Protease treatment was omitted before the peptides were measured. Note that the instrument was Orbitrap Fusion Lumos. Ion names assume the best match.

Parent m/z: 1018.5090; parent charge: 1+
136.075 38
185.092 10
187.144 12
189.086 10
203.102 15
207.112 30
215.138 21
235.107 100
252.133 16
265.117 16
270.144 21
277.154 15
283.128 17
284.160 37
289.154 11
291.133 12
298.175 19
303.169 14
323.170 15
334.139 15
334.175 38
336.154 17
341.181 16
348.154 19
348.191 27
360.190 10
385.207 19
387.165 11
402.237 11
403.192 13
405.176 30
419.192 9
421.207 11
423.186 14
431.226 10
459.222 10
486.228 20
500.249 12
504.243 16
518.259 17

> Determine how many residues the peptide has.
Length: 9 residues.

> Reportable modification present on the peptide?
None.

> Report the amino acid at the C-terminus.
Residue: tyrosine (Y).

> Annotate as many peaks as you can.
| m/z | ion |
|---|---|
| 283.13 | y2 +TY |
| 235.11 | b2 +YA |
| 334.18 | b3 +V |
| 421.21 | b4 +S |
| 265.12 | y2-18 |
| 403.19 | b4-18 |
| 504.24 | b5-18 |
| 207.11 | a2 |
| 136.08 | imm. Y |

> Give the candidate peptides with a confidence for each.
YAVSTLTTY, probability 99%

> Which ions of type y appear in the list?
y2.

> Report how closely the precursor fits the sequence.
The error is -0.2 ppm, given a calculated m/z of 1018.5092.

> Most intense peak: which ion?
What appears at m/z 235.107 is b2, namely the first 2 residues (YA), charge 1+.

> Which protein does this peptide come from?
V-type proton ATPase subunit S1 (ATP6AP1, Q15904, Homo sapiens), residues 139 to 147.